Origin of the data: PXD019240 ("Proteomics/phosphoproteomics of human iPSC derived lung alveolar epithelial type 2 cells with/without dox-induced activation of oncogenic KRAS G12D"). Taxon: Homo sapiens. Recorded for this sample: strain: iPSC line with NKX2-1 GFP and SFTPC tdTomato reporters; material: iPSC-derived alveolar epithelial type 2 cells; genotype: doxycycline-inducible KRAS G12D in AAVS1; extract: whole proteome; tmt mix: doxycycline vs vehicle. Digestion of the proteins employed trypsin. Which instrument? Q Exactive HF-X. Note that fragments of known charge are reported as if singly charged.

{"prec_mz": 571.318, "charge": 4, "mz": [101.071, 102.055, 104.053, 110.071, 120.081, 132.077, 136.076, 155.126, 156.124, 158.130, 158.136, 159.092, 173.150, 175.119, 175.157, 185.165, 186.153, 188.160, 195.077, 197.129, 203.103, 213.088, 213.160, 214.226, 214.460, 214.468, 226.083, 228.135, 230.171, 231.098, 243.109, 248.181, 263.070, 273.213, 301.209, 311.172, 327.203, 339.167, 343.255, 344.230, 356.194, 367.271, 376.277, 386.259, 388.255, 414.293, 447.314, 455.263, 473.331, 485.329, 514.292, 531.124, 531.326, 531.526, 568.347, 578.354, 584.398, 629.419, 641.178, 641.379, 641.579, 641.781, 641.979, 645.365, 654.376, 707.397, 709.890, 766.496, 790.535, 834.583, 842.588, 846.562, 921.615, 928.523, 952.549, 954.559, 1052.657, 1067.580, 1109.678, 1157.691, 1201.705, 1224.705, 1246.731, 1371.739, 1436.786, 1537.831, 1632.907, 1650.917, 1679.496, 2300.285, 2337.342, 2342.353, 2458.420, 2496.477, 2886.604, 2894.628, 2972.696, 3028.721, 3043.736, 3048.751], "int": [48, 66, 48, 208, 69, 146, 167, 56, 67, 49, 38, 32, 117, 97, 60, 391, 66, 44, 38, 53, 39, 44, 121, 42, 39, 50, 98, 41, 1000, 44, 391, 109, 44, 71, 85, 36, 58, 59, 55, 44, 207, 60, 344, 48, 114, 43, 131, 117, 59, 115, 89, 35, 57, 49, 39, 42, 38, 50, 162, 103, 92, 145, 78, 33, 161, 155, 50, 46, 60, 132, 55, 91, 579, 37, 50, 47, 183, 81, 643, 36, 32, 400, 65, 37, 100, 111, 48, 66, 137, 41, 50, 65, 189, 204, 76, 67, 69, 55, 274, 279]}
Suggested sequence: VINQILTEM[Oxidation]DGMSTK[TMT6plex]K[TMT6plex]
Conf.: 0.95
Molecular formula: C92[13C]8H174N22[15N]2O31S2 | Explained intensity: 42% | Cleavages seen: 12 of 15 | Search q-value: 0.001 | Neutral mass: 2281.243 Da
Labelled peaks:
y1 +K[TMT6plex]: 376.277
y2(2+) +K[TMT6plex]: 367.271
y3 +T: 834.583
y4 +S: 921.615
y5 +M: 1052.657
y6 +G: 1109.678
y7 +D: 1224.705
y8 +M[Oxidation]: 1371.739
b2 +VI: 213.160
b3 +N: 327.203
b4 +Q: 455.263
b5 +I: 568.347
y9-CH4SO: 1436.786
y10-CH4SO: 1537.831
y11-CH4SO: 1650.917
a2: 185.165
INQ internal: 356.194
immonium Q: 101.071
immonium E: 102.055
immonium M: 104.053
tag ion: 230.171